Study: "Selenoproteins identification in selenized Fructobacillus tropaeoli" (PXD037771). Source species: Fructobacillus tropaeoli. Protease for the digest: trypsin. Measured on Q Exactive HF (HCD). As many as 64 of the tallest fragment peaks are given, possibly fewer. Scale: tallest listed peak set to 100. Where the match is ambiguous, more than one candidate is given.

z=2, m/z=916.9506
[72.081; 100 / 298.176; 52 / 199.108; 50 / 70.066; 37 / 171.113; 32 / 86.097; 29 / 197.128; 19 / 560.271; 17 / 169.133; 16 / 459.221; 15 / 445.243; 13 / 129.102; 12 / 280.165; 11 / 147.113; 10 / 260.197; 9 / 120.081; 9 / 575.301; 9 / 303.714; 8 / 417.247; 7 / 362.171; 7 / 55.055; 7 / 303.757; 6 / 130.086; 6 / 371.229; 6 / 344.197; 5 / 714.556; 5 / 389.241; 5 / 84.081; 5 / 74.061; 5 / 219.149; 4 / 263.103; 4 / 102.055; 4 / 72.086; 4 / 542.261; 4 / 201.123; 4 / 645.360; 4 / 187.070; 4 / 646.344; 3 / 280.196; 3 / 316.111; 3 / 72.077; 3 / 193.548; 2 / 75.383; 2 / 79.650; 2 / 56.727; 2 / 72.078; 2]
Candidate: TPVFDIEDGVNAGEELK
How sure: 0.99
Other candidates: none in contention
Mods: none
Elemental formula: C80H125N19O30
Calculated mass: 1831.8840 Da
Precursor error: +1.5 ppm
Intensity explained: 90%
Cleavages seen: 9 of 16
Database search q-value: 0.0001
Taxon: Fructobacillus tropaeoli
Measured neutral mass: 1831.887 Da
Fragment matches:
[72.081; 100 <imm(V)> / 298.176; 52 <b3> / 199.108; 50 <b2> / 70.066; 37 <imm(P)> / 171.113; 32 <a2> / 86.097; 29 <imm(L/I)> / 197.128; 19 <internal PV> / 560.271; 17 <b5> / 169.133; 16 <internal PV-CO> / 459.221; 15 <internal PVFD> / 445.243; 13 <b4> / 129.102; 12 <y1-H2O> / 280.165; 11 <b3-H2O> / 147.113; 10 <y1> / 260.197; 9 <y2> / 120.081; 9 <imm(F)> / 575.301; 9 <y5> / 303.714; 8 <none> / 417.247; 7 <a4> / 362.171; 7 <internal VFD> / 55.055; 7 <none> / 303.757; 6 <none> / 130.086; 6 <y1-NH3> / 371.229; 6 <y3-H2O> / 344.197; 5 <internal PVF> / 714.556; 5 <none> / 389.241; 5 <y3> / 84.081; 5 <imm(K-NH3)> / 74.061; 5 <a1> / 219.149; 4 <none> / 263.103; 4 <internal FD> / 102.055; 4 <imm(E)> / 72.086; 4 <none> / 542.261; 4 <b5-H2O> / 201.123; 4 <none> / 645.360; 4 <none> / 187.070; 4 <internal GE> / 646.344; 3 <y6> / 280.196; 3 <none> / 316.111; 3 <internal GEE> / 72.077; 3 <none> / 193.548; 2 <none> / 75.383; 2 <none> / 79.650; 2 <none> / 56.727; 2 <none> / 72.078; 2 <none>]